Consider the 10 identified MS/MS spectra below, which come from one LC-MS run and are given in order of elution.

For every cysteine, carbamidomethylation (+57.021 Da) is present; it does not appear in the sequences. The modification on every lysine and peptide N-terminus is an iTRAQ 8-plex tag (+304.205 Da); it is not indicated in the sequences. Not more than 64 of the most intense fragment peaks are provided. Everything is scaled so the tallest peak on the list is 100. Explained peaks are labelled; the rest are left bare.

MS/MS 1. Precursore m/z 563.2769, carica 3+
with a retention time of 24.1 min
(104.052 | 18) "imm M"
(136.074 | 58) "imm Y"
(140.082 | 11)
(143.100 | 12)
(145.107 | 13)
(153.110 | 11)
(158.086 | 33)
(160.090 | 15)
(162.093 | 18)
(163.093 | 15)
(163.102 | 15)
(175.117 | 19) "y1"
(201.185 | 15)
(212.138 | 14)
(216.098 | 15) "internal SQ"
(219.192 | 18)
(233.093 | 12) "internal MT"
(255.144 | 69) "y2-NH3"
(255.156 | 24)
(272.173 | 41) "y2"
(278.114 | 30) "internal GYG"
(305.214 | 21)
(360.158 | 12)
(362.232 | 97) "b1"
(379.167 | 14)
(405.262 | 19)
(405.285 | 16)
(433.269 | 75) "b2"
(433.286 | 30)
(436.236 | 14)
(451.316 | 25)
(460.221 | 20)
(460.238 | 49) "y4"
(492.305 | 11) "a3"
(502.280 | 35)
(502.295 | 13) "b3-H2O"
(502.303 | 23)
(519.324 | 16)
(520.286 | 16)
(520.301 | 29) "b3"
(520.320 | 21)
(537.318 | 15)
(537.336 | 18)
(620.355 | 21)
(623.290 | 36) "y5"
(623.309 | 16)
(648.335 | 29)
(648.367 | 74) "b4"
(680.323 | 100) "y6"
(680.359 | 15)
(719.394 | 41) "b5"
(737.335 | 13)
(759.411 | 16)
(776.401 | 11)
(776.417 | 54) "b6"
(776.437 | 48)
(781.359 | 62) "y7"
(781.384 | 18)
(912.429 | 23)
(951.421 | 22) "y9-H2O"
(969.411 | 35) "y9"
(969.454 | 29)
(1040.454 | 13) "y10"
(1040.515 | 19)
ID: GASQAGMTGYGMPR
Certainty: 99%
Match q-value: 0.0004
Order taken from the database: G11-M12

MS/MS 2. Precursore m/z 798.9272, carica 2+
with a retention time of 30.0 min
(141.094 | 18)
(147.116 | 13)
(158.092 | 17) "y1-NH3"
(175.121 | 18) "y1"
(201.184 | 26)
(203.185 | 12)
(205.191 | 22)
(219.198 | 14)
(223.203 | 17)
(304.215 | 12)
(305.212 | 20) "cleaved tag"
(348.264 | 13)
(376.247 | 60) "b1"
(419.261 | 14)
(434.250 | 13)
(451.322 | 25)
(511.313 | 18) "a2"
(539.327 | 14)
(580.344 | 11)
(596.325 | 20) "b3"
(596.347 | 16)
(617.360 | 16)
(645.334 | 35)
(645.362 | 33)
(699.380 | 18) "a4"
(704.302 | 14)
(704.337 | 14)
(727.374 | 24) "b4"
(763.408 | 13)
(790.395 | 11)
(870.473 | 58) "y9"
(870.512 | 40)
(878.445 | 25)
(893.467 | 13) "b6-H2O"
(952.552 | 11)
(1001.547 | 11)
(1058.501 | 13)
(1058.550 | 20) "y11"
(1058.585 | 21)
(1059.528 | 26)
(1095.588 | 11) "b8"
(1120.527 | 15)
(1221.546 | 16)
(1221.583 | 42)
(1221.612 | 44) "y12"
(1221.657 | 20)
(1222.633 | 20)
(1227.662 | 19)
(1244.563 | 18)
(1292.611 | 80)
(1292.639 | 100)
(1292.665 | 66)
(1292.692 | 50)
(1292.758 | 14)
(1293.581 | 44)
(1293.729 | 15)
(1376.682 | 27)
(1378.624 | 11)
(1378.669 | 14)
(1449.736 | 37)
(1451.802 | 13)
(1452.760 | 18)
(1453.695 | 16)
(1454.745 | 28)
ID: AYGMPSLAAAGQR
Certainty: 99%
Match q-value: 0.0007
Source protein: Adenosine deaminase (ADA, A0ABI7YI20)
Order taken from the database: P5-A8, A9-Q12

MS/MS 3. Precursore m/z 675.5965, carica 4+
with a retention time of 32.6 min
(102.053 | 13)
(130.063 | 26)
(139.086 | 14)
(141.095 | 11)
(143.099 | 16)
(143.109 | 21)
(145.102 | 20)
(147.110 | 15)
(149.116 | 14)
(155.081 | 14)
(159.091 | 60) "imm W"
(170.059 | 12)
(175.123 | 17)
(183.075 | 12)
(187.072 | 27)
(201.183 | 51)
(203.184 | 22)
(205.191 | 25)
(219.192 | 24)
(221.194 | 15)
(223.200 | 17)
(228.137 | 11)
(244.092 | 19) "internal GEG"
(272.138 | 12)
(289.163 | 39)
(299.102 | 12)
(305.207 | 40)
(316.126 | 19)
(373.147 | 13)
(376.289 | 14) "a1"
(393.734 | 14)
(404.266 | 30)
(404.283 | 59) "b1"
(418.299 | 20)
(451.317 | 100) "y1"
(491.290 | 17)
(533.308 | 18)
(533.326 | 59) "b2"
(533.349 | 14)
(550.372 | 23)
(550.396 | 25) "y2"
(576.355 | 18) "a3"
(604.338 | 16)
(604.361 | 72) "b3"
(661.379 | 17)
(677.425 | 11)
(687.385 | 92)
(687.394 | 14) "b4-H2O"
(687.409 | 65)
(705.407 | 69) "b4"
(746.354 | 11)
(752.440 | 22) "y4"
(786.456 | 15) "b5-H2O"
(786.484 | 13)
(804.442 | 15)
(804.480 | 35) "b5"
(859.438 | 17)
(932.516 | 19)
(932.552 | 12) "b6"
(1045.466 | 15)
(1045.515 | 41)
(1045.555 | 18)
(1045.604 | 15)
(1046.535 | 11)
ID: VEATVQAGAGEGEWEESDVK
Certainty: 90%
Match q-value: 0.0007
Source protein: AHNAK nucleoprotein (AHNAK, A0ABI8ARF9)
Order taken from the database: A7-E16, S17-D18

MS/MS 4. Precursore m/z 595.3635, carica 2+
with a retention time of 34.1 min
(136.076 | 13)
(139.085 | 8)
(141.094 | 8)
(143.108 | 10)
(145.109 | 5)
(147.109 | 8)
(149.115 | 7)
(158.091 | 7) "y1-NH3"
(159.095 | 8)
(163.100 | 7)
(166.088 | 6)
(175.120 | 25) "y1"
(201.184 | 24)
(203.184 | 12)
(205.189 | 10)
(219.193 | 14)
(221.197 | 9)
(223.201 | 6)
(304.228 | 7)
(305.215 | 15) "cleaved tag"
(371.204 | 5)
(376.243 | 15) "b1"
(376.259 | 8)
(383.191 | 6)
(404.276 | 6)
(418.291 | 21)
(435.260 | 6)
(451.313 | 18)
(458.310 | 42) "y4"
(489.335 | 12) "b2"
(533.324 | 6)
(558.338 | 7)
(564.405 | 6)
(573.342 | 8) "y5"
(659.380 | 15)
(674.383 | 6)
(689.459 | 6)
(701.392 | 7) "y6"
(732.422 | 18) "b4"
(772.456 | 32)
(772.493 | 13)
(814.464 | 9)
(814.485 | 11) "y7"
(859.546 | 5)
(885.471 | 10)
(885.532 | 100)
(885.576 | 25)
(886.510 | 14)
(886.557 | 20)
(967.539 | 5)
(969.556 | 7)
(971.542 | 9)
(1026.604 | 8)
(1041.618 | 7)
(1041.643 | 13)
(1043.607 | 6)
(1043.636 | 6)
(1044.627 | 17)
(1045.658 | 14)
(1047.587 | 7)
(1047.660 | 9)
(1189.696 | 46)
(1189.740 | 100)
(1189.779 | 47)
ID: ALQDLGLR
Certainty: 99%
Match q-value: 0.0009
Source protein: DDAH family member 2, ADMA-independent (DDAH2, A0ABI7Y225)
Order taken from the database: L5-L7

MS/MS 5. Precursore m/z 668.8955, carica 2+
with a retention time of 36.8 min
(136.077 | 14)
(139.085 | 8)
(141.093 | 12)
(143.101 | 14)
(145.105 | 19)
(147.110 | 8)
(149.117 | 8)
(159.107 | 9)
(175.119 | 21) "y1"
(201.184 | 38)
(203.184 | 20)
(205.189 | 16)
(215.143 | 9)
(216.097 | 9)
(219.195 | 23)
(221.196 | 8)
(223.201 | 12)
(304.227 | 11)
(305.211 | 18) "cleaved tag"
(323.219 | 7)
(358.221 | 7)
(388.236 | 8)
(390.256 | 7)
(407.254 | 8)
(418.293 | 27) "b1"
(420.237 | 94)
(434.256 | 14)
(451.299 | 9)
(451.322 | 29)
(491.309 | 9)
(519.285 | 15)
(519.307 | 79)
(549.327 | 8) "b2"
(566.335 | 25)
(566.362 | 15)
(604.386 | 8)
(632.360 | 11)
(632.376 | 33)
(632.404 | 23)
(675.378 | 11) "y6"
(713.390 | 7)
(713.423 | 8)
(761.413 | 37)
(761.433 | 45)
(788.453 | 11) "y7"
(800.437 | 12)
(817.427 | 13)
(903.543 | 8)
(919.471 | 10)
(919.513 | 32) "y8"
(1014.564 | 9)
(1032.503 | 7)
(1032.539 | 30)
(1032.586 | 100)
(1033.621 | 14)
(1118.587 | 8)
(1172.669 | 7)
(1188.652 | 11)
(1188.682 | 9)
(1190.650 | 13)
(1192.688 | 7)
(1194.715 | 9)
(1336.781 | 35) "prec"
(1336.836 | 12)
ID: LMLVTNVSR
Certainty: 90%
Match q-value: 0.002
Source protein: Retinoic acid induced 14 (RAI14, A0ABI7Y6W0)
Order taken from the database: V4-S8

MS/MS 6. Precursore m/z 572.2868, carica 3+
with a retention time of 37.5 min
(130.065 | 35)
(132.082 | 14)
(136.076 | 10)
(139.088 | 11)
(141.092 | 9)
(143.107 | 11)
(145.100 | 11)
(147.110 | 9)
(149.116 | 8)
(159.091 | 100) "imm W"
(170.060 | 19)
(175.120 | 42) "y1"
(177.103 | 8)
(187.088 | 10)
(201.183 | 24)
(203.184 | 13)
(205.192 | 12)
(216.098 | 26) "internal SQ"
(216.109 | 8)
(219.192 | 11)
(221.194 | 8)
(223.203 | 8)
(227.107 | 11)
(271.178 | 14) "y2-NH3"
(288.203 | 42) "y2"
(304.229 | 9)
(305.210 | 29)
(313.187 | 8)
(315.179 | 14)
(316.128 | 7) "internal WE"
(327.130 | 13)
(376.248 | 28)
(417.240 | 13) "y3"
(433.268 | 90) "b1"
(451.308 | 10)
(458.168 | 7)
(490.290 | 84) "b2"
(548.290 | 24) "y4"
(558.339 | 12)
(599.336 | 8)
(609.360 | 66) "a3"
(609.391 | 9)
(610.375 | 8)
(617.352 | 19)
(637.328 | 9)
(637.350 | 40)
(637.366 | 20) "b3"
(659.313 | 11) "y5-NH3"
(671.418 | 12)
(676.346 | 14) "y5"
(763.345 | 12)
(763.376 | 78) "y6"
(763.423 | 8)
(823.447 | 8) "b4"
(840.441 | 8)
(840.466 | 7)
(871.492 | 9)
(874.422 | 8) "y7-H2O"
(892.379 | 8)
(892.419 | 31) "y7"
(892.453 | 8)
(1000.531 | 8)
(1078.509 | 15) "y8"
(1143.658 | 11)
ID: QGFWESQMELR
Certainty: 99%
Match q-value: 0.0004
Source protein: Thromboxane-A synthase (TBXAS1, A0ABI7ZED7)
Order taken from the database: none

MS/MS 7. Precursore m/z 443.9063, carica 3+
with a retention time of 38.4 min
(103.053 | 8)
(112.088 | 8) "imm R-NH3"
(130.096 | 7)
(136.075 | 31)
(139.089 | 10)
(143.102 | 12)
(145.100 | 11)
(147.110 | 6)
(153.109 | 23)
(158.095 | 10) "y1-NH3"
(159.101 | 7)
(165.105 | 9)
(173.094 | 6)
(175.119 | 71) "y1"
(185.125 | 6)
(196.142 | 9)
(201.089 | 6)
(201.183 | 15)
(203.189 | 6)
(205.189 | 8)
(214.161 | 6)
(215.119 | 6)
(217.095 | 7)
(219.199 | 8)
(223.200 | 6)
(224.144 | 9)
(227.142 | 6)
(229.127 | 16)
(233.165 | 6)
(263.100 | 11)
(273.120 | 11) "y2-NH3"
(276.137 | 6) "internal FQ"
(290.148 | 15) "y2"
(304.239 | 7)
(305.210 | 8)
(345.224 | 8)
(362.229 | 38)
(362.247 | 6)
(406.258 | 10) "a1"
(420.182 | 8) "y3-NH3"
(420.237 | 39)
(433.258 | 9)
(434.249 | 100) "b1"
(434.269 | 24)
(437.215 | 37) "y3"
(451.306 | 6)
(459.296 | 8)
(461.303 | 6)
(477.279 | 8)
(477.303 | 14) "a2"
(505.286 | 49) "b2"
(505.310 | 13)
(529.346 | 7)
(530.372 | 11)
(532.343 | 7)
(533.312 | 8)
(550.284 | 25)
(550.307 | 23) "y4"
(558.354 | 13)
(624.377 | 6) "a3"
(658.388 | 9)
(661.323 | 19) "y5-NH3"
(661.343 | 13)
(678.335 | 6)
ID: EAFQLFDR
Certainty: 99%
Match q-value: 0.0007
Source protein: EF-hand domain-containing protein (MYL6B, A0ABI7ZUK0)
Order taken from the database: F3-Q4

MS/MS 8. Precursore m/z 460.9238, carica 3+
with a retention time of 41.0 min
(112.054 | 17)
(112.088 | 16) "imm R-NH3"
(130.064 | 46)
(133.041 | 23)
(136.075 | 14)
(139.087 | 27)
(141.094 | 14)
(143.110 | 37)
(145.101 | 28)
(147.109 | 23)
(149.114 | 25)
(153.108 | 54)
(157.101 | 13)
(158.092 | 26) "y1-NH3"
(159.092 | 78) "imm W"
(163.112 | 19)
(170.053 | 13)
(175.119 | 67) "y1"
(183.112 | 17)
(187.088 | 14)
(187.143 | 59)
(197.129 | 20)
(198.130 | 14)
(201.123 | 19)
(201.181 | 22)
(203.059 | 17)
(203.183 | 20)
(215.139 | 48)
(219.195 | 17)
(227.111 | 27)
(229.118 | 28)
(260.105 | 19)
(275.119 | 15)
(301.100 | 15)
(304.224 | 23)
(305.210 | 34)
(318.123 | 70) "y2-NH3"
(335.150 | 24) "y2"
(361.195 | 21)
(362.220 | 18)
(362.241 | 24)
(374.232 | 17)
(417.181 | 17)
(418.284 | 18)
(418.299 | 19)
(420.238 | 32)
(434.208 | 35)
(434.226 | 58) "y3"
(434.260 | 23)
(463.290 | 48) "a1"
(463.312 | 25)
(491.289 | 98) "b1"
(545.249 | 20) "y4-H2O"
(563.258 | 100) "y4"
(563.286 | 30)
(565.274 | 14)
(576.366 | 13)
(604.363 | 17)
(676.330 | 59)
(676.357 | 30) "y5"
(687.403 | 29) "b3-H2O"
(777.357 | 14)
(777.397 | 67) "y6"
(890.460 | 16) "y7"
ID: WLTLEVCR
Certainty: 99%
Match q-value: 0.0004
Order taken from the database: none

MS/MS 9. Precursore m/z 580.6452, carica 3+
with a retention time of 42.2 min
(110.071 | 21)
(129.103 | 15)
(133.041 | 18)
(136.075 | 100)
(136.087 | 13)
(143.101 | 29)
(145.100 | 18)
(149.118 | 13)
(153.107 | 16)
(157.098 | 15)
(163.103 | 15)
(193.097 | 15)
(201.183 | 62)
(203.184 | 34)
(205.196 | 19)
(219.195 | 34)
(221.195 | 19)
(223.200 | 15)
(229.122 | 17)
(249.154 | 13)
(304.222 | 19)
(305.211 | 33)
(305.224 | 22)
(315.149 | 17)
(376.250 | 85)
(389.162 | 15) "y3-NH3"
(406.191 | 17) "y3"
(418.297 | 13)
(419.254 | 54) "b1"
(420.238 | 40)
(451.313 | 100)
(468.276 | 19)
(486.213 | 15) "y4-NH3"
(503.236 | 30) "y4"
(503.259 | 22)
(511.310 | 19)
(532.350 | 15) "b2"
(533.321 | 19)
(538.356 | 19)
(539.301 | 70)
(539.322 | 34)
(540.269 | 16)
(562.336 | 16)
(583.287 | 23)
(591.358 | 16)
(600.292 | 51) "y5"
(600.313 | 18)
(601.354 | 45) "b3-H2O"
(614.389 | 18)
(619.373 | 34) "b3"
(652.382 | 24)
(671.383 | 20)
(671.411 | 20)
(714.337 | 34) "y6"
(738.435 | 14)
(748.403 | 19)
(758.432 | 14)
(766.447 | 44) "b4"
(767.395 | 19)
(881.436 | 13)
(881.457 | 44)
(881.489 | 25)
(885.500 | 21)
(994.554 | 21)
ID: NLSFFLNPPCAR
Certainty: 99%
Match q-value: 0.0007
Source protein: Signal transducer and activator of transcription (STAT1, A0ABI7ZKF4)
Order taken from the database: F5-L6, C10-R12

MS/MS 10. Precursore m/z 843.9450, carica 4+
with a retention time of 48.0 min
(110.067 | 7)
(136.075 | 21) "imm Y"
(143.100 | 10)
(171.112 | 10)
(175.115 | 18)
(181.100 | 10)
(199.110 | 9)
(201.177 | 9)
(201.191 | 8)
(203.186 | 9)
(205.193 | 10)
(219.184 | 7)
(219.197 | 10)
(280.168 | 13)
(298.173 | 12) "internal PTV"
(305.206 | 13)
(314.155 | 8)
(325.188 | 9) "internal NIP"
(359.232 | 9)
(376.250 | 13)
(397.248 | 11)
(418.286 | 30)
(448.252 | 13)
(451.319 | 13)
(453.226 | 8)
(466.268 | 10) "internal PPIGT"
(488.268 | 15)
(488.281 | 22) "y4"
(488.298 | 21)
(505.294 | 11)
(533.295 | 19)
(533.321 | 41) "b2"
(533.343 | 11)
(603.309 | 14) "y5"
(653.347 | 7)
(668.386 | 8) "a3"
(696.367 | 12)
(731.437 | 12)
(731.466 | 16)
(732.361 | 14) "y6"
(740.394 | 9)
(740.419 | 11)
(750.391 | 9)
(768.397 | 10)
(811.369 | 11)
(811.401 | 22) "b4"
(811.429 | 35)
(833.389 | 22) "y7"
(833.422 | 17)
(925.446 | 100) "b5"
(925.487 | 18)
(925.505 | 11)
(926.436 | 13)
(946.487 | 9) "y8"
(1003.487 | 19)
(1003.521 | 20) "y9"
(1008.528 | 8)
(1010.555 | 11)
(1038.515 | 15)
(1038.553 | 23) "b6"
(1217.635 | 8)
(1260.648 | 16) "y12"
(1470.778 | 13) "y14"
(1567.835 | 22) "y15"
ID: LDYDNIPTVVFSHPPIGTVGLTEDEAIR
Certainty: 90%
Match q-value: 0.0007
Order taken from the database: L1-D2, Y3-D4, P7-H13, P15-I16, G17-V19, E25-R28

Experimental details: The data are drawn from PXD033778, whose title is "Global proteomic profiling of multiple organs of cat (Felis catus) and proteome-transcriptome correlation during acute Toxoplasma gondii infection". The sample originates from Felis catus. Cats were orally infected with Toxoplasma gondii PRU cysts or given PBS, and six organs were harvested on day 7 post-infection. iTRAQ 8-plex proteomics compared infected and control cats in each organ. Sample conditions: time: 7 days post-infection. Enzyme used for proteolysis: trypsin. The peptides were measured on TripleTOF 5600.